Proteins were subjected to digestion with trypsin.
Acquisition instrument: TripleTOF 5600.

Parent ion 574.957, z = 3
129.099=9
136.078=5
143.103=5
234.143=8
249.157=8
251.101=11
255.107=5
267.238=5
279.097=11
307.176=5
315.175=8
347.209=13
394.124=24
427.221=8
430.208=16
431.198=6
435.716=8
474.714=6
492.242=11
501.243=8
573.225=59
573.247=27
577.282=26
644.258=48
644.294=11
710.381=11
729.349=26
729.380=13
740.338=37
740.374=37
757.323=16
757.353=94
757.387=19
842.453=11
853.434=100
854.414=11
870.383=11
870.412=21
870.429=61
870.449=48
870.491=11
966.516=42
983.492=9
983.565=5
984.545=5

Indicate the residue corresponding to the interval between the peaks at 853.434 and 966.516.
Spacing 113.082 -> leucine or isoleucine (L/I), residue mass 113.084.

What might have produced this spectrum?
DRGEDALIIYDDLSK [99%]

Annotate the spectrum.
234.143  y2
577.282  y5
740.338  y6
853.434  y7
427.221  y7²⁺
966.516  y8
573.225  b5
644.258  b6
757.353  b7
870.429  b8
435.716  b8²⁺
255.107  b2-NH3
729.349  a7
251.101  int(YD-CO)
279.097  int(YD)
394.124  int(YDD)
136.078  immonium Y

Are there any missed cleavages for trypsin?
1: after R2.

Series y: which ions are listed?
y2, y5, y6, y7 and y8.

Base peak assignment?
It is y7 at m/z 853.434: the last 7 residues (IYDDLSK), charge 1+.